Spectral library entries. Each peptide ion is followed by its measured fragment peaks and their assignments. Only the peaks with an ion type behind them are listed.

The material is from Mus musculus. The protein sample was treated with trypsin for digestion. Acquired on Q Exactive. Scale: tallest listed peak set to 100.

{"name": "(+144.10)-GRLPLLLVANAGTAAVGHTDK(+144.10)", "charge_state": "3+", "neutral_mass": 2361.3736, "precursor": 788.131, "mz_array": [110.071, 145.108, 158.092, 186.086, 291.215, 313.671, 322.676, 397.771, 406.242, 454.314, 503.849, 507.289, 539.366, 596.389, 631.903, 644.351, 681.451, 683.356, 701.372, 701.932, 766.541, 794.537, 800.436, 871.472, 879.624, 907.623, 937.524, 942.511, 978.689, 1006.695, 1077.731, 1100.579, 1191.760], "intensity_array": [28.0, 26.3, 10.5, 11.2, 100.0, 11.2, 13.0, 43.4, 26.3, 74.0, 57.2, 36.0, 30.4, 31.1, 13.9, 24.4, 12.0, 10.7, 57.4, 16.1, 10.3, 54.5, 23.7, 15.3, 20.0, 56.9, 22.1, 14.5, 12.7, 25.5, 17.8, 18.0, 11.5], "assignment": ["Imm-H", "intact tag", "int(AN-CO)", "int(AN)", "y1", "y4-H2O++", "y4++", "b6++", "y2", "b7++", "b8++", "y3", "b9++", "b10++", "b11++", "y4", "b5", "y5-H2O", "y5", "b13-H2O++", "a6", "b6", "y6", "y7", "a7", "b7", "y18-H2O++", "y8", "a8", "b8", "b9", "y10", "b10"]}
Est. probability: 99%

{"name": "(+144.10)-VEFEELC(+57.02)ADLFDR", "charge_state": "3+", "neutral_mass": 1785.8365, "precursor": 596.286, "mz_array": [102.055, 120.081, 133.043, 145.108, 158.092, 175.119, 201.124, 204.080, 216.182, 229.118, 232.075, 241.082, 244.177, 259.093, 263.103, 273.119, 290.146, 300.155, 345.225, 347.102, 373.220, 376.187, 420.187, 437.214, 460.186, 492.294, 502.279, 520.289, 533.272, 550.299, 621.338, 648.299, 649.332, 665.326, 718.352, 736.363, 750.379, 760.364, 778.375, 863.464, 873.450, 878.385, 879.369, 891.459, 896.393, 1009.478], "intensity_array": [10.6, 9.6, 30.1, 6.4, 4.8, 42.7, 5.7, 8.3, 4.9, 3.6, 5.0, 4.6, 11.7, 2.0, 2.9, 8.7, 7.5, 3.2, 3.0, 16.7, 25.1, 2.2, 8.2, 26.3, 3.0, 10.8, 1.6, 38.5, 2.9, 58.8, 8.4, 2.1, 59.8, 46.9, 2.0, 55.6, 10.1, 7.0, 100.0, 2.1, 2.5, 2.4, 4.2, 11.8, 48.8, 5.4], "assignment": ["Imm-E", "Imm-F", "Imm-C(cam)", "intact tag", "y1-NH3", "y1", "int(DL-CO)", "int(C(+57.02)A-CO)", "a1", "int(DL)", "int(C(+57.02)A)", "int(EE-H2O)", "b1", "int(EE)", "int(FD)", "y2-NH3", "y2", "int(ADL)", "a2", "int(C(+57.02)AD)", "b2", "int(DLF)", "y3-NH3", "y3", "int(LC(+57.02)AD)", "a3", "b3-H2O", "b3", "y4-NH3", "y4", "a4", "y5-NH3", "b4", "y5", "y6-H2O", "y6", "a5", "b5-H2O", "b5", "a6", "b6-H2O", "y7-H2O", "y7-NH3", "b6", "y7", "y8"]}
Est. probability: 99%

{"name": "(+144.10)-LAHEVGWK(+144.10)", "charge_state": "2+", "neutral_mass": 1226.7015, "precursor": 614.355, "mz_array": [110.071, 145.108, 209.103, 230.198, 249.098, 258.193, 267.109, 291.215, 329.231, 338.146, 438.295, 466.289, 477.295, 534.316, 567.338, 595.333, 633.385, 694.401, 744.416, 751.423, 762.428, 899.487, 970.523], "intensity_array": [37.3, 70.7, 10.5, 20.2, 5.7, 37.4, 9.4, 100.0, 14.1, 10.8, 16.2, 13.4, 22.8, 63.4, 5.8, 24.7, 42.8, 7.5, 10.5, 6.0, 28.5, 18.4, 19.7], "assignment": ["Imm-H", "intact tag", "int(AH)", "a1", "int(HE-H2O)", "b1", "int(HE)", "y1", "b2", "int(AHE)", "a3", "b3", "y2", "y3", "a4", "b4", "y4", "b5", "y5-H2O", "b6", "y5", "y6", "y7"]}
Est. probability: 99%

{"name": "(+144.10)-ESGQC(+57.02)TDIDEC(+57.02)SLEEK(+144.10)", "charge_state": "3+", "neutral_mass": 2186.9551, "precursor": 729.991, "mz_array": [133.043, 145.108, 246.157, 274.153, 291.215, 359.102, 361.185, 377.112, 402.248, 418.206, 420.256, 518.271, 531.290, 546.265, 549.303, 662.386, 678.301, 706.296, 749.417, 905.347, 909.448, 922.370, 1150.480], "intensity_array": [10.1, 37.2, 4.5, 7.4, 100.0, 3.2, 3.2, 3.6, 10.6, 7.0, 15.5, 6.0, 8.4, 21.0, 11.7, 5.7, 4.0, 6.8, 10.0, 3.1, 4.3, 29.0, 3.8], "assignment": ["Imm-C(cam)", "intact tag", "a1", "b1", "y1", "int(C(+57.02)TD-H2O)", "b2", "int(C(+57.02)TD)", "y2-H2O", "b3", "y2", "a4", "y3-H2O", "b4", "y3", "y4", "a5", "b5", "y5", "b7-NH3", "y6", "b7", "b9"]}
Est. probability: 99%

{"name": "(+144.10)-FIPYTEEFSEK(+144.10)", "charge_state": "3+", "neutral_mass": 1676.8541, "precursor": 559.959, "mz_array": [102.055, 120.081, 136.076, 145.109, 203.102, 207.113, 213.087, 217.082, 231.097, 233.129, 235.107, 241.082, 259.092, 261.123, 264.183, 291.215, 292.177, 360.140, 377.268, 402.247, 405.261, 420.257, 489.283, 502.314, 507.290, 636.348, 637.385, 654.359, 665.380, 748.417, 765.390, 766.420, 783.399, 877.458, 895.465, 912.444, 1024.510], "intensity_array": [35.9, 87.4, 24.9, 25.4, 6.0, 6.0, 10.4, 4.4, 12.7, 8.3, 5.2, 9.6, 8.7, 6.4, 6.4, 94.5, 42.1, 6.0, 6.0, 22.5, 100.0, 33.8, 7.8, 9.4, 99.9, 6.4, 6.0, 48.0, 25.1, 19.9, 11.0, 6.0, 17.8, 6.0, 6.1, 4.6, 7.5], "assignment": ["Imm-E", "Imm-F", "Imm-Y", "intact tag", "int(TE-CO)", "int(FS-CO)", "int(TE-H2O)", "int(SE)", "int(TE)", "int(PY-CO)", "int(FS)", "int(EE-H2O)", "int(EE)", "int(PY)", "a1", "y1", "b1", "int(TEE)", "a2", "y2-H2O", "b2", "y2", "y3-H2O", "b3", "y3", "y4-H2O", "a4", "y4", "b4", "b5-H2O", "y5-H2O", "b5", "y5", "b6-H2O", "b6", "y6", "b7"]}
Est. probability: 99%

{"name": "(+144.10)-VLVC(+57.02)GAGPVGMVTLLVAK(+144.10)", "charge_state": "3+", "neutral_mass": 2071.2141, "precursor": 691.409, "mz_array": [104.053, 145.108, 155.082, 161.074, 169.134, 183.113, 187.144, 189.069, 197.128, 201.124, 215.139, 227.175, 244.178, 254.150, 291.215, 328.223, 357.262, 362.252, 389.185, 427.291, 428.336, 456.330, 461.321, 574.405, 588.366, 616.358, 673.383, 687.489, 716.425, 744.421, 788.537, 800.441, 801.442, 887.606, 969.568, 997.563, 1054.584, 1075.667, 1185.625, 1367.732], "intensity_array": [10.5, 8.9, 4.5, 4.1, 21.4, 6.0, 9.6, 5.7, 3.6, 6.2, 11.0, 3.7, 6.0, 12.6, 59.7, 6.1, 15.8, 90.4, 4.1, 3.9, 5.2, 31.0, 73.6, 52.7, 4.1, 19.3, 22.2, 16.3, 5.9, 44.6, 30.4, 5.2, 100.0, 8.8, 6.5, 24.4, 36.9, 6.6, 9.9, 4.6], "assignment": ["Imm-M", "intact tag", "int(GP)", "int(GM-CO)", "int(PV-CO)", "int(VT-H2O)", "int(TL-CO)", "int(GM)", "int(PV)", "int(VT)", "int(TL)", "int(LL)", "b1", "int(GPV)", "y1", "int(TLL)", "b2", "y2", "int(GMVT)", "int(VTLL)", "a3", "b3", "y3", "y4", "a4", "b4", "b5", "y5", "a6", "b6", "y6", "y15-NH3++", "b7", "y7", "a9", "b9", "b10", "y9", "b11", "b13-H2O"]}
Est. probability: 99%